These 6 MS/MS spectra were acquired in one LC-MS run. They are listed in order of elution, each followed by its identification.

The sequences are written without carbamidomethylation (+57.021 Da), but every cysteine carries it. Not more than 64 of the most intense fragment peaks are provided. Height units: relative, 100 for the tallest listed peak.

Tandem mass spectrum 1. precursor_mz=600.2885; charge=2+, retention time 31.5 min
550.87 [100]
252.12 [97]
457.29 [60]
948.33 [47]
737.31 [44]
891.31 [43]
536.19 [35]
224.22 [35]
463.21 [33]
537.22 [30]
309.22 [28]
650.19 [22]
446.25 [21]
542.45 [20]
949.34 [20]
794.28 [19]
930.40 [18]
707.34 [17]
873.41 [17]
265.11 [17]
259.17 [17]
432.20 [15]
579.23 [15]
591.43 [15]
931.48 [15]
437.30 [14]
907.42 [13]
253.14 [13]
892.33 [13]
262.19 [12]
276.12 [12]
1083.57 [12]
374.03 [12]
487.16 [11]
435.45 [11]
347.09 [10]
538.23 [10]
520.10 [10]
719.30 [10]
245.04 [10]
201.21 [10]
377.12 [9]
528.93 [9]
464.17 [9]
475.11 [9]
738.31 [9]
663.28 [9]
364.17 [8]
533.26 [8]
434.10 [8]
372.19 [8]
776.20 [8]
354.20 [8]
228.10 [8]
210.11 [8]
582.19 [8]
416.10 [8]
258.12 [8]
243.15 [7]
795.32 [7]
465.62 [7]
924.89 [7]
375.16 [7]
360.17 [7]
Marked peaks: 262.19 y2 +SR, 432.20 y4 +GI, 579.23 y5 +F, 707.34 y6 +Q, 354.20 y6++, 907.42 y8 +AE, 536.19 y9++ +Y, 364.17 b3 +EYA, 245.04 y2-NH3, 475.11 b4-H2O, 265.11 a2, 591.43 precursor-H2O++
Plausible peptides:
1) EYAEQFGISR (confidence 0.90)
Modified residues: none
Precursor error: +0.5 ppm
Explained intensity: 15%
Backbone bonds with an ion: 7 of 9
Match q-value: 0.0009

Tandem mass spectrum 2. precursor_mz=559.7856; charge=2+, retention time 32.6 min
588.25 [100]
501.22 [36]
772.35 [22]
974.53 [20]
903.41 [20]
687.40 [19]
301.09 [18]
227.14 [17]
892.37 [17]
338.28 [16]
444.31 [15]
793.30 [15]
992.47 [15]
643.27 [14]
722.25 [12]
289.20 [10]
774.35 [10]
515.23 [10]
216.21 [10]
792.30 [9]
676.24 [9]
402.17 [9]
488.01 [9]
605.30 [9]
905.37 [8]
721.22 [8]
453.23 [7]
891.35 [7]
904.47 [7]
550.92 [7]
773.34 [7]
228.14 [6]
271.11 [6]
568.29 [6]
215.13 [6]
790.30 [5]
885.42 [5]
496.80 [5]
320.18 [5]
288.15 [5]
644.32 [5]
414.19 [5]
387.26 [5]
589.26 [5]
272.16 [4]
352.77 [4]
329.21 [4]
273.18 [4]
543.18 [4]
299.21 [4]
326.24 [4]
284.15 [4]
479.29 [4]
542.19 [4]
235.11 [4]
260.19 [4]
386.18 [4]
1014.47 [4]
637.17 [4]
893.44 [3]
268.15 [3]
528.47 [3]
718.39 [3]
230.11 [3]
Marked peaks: 289.20 y2 +NR, 402.17 y3 +I, 515.23 y4 +L, 643.27 y5 +Q, 772.35 y6 +E, 903.41 y7 +M, 216.21 b2 +NT, 271.11 y2-H2O, 885.42 y7-H2O, 644.32 y5 isotope, 773.34 y6 isotope, 904.47 y7 isotope
Plausible peptides:
1) NTMEQLINR (confidence 0.90)
Modified residues: none
Precursor error: +1.5 ppm
Explained intensity: 20%
Backbone bonds with an ion: 6 of 8
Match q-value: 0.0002

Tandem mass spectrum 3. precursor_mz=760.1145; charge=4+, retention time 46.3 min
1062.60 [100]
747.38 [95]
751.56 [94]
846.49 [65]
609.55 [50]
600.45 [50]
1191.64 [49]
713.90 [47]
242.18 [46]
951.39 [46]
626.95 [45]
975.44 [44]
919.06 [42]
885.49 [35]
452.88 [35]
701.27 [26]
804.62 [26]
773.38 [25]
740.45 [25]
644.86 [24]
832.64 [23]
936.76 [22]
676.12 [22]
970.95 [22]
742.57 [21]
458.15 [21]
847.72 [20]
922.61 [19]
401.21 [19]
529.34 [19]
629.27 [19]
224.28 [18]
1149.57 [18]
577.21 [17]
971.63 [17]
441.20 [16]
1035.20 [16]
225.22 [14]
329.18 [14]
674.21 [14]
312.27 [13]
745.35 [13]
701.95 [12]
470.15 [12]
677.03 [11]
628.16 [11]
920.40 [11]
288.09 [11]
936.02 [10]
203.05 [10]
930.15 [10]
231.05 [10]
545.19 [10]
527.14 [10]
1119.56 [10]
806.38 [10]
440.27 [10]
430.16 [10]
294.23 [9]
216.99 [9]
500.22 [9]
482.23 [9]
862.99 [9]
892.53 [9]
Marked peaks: 452.88 y7++, 644.86 y11++, 832.64 y14++ +FDL, 970.95 y17++ +GGY, 1035.20 y18++ +K, 1149.57 y20++ +ND, 804.62 y21+++ +L, 885.49 y23+++ +LE, 919.06 y24+++ +T, 740.45 b7, 773.38 y6-H2O, 609.55 y10++ or y15+++, 951.39 y25+++ or b9-H2O
Plausible peptides:
1) GEPTLELNDKGGYFDLAPTDLGENCRR (confidence 0.99)
Modified residues: only the fixed ones
Precursor error: +1.4 ppm
Explained intensity: 24%
Backbone bonds with an ion: 9 of 26
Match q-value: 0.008

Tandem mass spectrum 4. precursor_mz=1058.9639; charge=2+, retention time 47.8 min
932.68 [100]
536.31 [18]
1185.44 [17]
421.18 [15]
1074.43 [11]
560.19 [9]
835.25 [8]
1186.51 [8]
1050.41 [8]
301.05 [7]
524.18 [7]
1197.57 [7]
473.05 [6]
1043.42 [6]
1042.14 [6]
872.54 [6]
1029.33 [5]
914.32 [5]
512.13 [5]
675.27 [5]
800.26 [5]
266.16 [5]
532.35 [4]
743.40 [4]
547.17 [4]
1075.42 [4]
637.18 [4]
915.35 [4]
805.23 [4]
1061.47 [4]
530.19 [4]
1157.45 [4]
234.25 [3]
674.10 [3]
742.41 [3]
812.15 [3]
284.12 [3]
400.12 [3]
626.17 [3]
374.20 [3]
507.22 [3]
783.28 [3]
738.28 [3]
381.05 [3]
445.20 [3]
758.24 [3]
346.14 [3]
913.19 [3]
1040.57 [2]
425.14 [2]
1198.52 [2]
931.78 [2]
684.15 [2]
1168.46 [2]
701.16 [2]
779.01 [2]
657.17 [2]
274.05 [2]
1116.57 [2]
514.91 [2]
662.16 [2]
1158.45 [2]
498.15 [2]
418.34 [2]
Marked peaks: 421.18 y3 +FVR, 536.31 y4 +D, 738.28 y6 +SD, 835.25 y7 +P, 932.68 y8 +P, 1197.57 y10 +HQ, 374.20 b3 +(pyro)-QYV, 560.19 b4 +W, 805.23 b6 +NM, 1185.44 b9 +DHQ, 914.32 y8-H2O, 1043.42 y9-NH3, 657.17 b5-NH3, 1168.46 b9-NH3, 346.14 a3, 1157.45 a9, 1186.51 b9 isotope, 1198.52 y10 isotope
Plausible peptides:
1) (pyro)-QYVWNMDHQPPSDDFVR (confidence 0.99)
Modified residues: cyclisation to pyroglutamate on the N-terminus
Precursor error: +1.1 ppm
Explained intensity: 55%
Backbone bonds with an ion: 9 of 16
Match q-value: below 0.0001

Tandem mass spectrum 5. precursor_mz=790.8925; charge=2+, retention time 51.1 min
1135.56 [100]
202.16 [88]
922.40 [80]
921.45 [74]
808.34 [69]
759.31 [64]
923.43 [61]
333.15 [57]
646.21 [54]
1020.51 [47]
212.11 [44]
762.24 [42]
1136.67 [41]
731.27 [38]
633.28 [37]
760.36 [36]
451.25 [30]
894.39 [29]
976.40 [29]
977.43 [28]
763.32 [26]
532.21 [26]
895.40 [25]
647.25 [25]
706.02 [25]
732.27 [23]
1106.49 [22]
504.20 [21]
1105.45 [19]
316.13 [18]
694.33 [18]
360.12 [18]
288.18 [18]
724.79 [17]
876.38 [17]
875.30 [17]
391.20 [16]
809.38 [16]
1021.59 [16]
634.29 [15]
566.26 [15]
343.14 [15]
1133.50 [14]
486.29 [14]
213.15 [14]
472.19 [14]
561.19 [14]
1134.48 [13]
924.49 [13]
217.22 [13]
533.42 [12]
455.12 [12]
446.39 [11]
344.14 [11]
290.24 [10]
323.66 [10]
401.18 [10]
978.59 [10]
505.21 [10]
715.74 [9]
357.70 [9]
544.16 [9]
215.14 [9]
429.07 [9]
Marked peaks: 288.18 y2 +IR, 451.25 y3 +Y, 566.26 y4 +D, 694.33 y5 +Q, 808.34 y6 +N, 921.45 y7 +L, 1020.51 y8 +V, 1135.56 y9 +D, 202.16 b2 +SN, 333.15 b3 +M, 561.19 b5 +LD, 316.13 b3-NH3, 429.07 b4-NH3, 544.16 b5-NH3, 809.38 y6 isotope, 1021.59 y8 isotope, 1136.67 y9 isotope
Plausible peptides:
1) SNMLDVLNQDYIR (confidence 0.99)
Modified residues: none
Precursor error: +2.5 ppm
Explained intensity: 37%
Backbone bonds with an ion: 10 of 12
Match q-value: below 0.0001

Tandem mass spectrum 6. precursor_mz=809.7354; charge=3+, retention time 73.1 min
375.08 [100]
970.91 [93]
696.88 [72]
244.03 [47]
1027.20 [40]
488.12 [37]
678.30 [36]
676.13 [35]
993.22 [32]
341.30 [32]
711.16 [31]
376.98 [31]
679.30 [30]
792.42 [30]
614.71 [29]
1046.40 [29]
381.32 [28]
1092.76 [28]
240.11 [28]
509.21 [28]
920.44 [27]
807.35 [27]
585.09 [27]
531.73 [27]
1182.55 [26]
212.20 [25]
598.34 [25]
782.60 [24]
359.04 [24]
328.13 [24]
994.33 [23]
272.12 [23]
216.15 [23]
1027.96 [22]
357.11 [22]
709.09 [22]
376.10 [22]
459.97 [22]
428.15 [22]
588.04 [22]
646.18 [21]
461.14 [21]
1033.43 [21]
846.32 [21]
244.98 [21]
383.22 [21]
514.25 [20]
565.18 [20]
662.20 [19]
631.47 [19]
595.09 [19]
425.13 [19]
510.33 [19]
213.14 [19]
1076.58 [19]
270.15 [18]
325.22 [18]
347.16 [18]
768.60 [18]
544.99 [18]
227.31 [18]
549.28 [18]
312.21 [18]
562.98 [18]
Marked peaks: 565.18 y4, 678.30 y5 +L, 807.35 y6 +E, 920.44 y7 +L, 696.88 y11++, 970.91 y16++, 1027.20 y17++ +L, 375.08 b3 +MGW, 488.12 b4 +L, 244.03 y2-H2O, 357.11 b3-H2O, 614.71 b11-H2O++, 347.16 a3, 376.10 b3 isotope
Plausible peptides:
1) MGWLGDFNDPINFLELFRDK (confidence 0.90)
Modified residues: none
Precursor error: +4.7 ppm
Explained intensity: 34%
Backbone bonds with an ion: 7 of 19
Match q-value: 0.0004

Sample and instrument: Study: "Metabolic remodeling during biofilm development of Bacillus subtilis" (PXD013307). Species of origin: Bacillus subtilis subsp. subtilis NCIB 3610 = ATCC 6051 = DSM 10. Sample conditions: strain: NCIB 3610; material: pellicle biofilm cells; time: 28 h. Protein cleavage by trypsin. Peptides were fragmented with HCD. Fragment masses are of low resolution, good to about 0.5 m/z.